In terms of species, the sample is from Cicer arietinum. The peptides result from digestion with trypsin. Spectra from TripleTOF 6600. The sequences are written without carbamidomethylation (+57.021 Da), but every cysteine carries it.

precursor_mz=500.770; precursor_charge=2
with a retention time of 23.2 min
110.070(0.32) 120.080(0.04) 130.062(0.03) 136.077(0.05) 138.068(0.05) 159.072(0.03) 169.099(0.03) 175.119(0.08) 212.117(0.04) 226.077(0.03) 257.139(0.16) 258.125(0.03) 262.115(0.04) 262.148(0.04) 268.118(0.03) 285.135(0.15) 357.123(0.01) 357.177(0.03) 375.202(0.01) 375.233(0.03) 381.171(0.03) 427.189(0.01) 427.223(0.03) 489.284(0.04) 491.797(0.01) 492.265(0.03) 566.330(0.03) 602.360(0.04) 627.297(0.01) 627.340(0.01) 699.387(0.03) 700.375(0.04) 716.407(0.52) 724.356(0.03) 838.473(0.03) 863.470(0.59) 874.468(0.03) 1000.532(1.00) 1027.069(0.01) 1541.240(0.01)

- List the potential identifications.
  HFNLNLSR (99%)

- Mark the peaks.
  1000.532: precursor | 863.470: y(7) | 716.407: y(6) | 110.070: imm H | 257.139: a(2) | 285.135: b(2) | 175.119: y(1) | 120.080: imm F | 262.148: y(2) | 489.284: y(4) | 602.360: y(5) | 375.233: y(3) | 381.171: b(3)-18 | 492.265: precursor-17^2 | 699.387: y(6)-17 | 375.202: int FNL

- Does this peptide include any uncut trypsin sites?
  Missed cleavages: none.

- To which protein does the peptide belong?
  Protein argonaute 5 (LOC101513622, A0A1S2YKB6), residues 335 to 342.

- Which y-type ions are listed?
  y1, y2, y3, y4, y5, y6 and y7.